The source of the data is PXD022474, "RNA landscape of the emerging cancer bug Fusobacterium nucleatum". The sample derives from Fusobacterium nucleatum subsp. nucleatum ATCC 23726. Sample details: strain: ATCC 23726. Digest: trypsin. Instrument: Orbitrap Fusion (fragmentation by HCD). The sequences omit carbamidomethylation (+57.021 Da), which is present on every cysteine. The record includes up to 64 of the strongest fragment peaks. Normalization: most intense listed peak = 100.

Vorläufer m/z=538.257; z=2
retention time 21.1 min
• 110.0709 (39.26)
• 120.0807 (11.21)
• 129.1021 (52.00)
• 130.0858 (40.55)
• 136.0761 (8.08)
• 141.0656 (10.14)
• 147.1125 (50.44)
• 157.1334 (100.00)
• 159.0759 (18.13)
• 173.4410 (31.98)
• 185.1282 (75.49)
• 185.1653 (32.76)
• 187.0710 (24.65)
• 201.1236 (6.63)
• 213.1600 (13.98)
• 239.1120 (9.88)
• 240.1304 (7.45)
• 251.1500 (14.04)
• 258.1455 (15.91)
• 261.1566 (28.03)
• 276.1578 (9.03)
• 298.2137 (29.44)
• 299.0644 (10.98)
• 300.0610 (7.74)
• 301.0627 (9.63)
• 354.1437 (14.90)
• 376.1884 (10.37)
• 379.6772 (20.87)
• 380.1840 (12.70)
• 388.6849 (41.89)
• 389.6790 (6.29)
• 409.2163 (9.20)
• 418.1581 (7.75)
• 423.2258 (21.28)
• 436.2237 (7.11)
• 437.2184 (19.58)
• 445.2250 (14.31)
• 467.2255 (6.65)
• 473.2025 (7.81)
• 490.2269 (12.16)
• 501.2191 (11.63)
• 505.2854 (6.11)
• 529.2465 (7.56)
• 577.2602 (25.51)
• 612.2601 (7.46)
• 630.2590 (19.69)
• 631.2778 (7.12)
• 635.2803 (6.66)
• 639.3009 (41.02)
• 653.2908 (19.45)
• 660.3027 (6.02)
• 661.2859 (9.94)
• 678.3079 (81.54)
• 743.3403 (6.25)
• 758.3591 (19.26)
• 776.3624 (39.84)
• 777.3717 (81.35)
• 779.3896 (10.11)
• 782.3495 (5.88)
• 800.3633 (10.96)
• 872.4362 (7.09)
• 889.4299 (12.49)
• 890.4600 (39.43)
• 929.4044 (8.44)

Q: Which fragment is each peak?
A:
y1-H2O: 129.1021
y1: 147.1125
y6^2+: 388.6849
y5: 639.3009
y1-NH3: 130.0858
y6: 776.3624
immonium H: 110.0709
b2: 187.0710
y3: 423.2258
y6-H2O^2+: 379.6772
b4: 437.2184
b6: 653.2908
y6-H2O: 758.3591
a2: 159.0759
y2-H2O: 258.1455
internal HTD: 354.1437
y7^2+: 445.2250
y7: 889.4299
immonium F: 120.0807
b7: 800.3633
y2: 276.1578
b8: 929.4044
parent-H2O^2+: 529.2465
y7-H2O^2+: 436.2237
b6-H2O: 635.2803
internal IHTD: 467.2255
b7-H2O: 782.3495

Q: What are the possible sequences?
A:
- GEIHTDFEK (0.99)

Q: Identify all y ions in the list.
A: y1, y2, y3, y5, y6 and y7.

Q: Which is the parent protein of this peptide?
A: Ribosome-binding ATPase YchF (ychF, D5RB30), residues 307 to 315.

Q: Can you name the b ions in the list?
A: b2, b4, b6, b7 and b8.

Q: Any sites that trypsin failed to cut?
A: There are none.